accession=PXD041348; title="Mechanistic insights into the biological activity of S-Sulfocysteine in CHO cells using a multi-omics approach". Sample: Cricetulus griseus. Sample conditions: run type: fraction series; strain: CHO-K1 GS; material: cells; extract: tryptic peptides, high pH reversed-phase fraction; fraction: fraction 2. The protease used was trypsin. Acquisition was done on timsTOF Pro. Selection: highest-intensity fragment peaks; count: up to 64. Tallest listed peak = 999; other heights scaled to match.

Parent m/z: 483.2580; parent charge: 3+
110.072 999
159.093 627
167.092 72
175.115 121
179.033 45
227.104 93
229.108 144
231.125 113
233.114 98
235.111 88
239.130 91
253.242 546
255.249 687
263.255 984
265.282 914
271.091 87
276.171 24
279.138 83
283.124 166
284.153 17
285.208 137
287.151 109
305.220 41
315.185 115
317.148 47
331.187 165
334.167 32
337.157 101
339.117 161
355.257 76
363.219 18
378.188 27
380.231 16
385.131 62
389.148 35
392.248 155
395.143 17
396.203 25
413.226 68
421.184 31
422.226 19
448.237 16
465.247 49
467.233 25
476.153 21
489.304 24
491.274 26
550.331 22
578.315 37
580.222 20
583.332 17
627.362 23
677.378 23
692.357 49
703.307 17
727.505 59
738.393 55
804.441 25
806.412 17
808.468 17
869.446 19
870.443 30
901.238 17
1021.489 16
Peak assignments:
immonium H: 110.072
immonium W: 159.093
b1: 392.248
y3: 413.226
y6-H2O: 738.393
b3: 692.357
b2: 578.315
y7: 870.443
y3-NH3: 396.203
y2: 276.171
y5: 627.362
a2: 550.331
Plausible peptides:
  (+304.21)-SWNETLHTR | 98%
Theoretical neutral mass: 1446.7540 Da | Share of listed intensity explained: 26% | Bonds covered: 6 of 8 | Protein match: ATP synthase peripheral stalk subunit d, mitochondrial (Atp5pd, G3GTF9) | Neutral mass: 1446.752 Da | Order taken from the database: T5-L6, T8-R9